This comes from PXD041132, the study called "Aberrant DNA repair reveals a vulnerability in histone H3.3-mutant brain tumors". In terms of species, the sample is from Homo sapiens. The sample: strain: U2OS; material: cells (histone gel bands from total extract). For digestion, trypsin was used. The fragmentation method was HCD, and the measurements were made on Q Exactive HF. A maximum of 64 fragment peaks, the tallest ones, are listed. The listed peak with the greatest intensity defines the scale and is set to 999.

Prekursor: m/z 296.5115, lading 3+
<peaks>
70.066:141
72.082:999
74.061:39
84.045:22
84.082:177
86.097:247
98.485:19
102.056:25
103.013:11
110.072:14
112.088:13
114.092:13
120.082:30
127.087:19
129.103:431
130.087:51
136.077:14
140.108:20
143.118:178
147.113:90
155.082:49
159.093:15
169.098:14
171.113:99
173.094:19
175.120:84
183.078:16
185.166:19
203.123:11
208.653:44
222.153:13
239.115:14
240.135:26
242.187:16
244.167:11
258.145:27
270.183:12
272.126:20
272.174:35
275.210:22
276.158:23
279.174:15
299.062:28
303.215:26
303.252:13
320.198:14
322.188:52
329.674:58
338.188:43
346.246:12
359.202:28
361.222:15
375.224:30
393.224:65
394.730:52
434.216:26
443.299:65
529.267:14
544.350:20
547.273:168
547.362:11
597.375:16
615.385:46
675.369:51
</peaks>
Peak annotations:
| m/z | ion |
|---|---|
| 147.113 | y1 +K |
| 74.061 | y1++ |
| 276.158 | y2 +E |
| 375.224 | y3 +V |
| 547.273 | y5 +GD |
| 675.369 | y6 +K |
| 338.188 | y6++ |
| 394.730 | y7++ +L |
| 129.103 | y1-H2O |
| 130.087 | y1-NH3 |
| 258.145 | y2-H2O |
| 529.267 | y5-H2O |
| 329.674 | y6-NH3++ |
| 185.166 | a2 |
| 242.187 | LK internal |
| 272.126 | GDV internal |
| 72.082 | imm V |
| 84.045 | imm E-H2O |
| 84.082 | imm K-NH3 |
| 86.097 | imm L/I |
| 102.056 | imm E |
Rank 1: VLKGDVEK
Match confidence: high, 98%
Alternative assignments: n/a
Matched intensity: 65% | Cleavages seen: 6 of 7 | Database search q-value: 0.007 | Species: Homo sapiens | Stretches of unproven order: G4-D5
Looks chimeric with: VAVATPAKK [z=3] - b2 171.113, b3 270.183, y2 275.210, y3 346.246, y4 443.299, y5 544.350, y6 615.385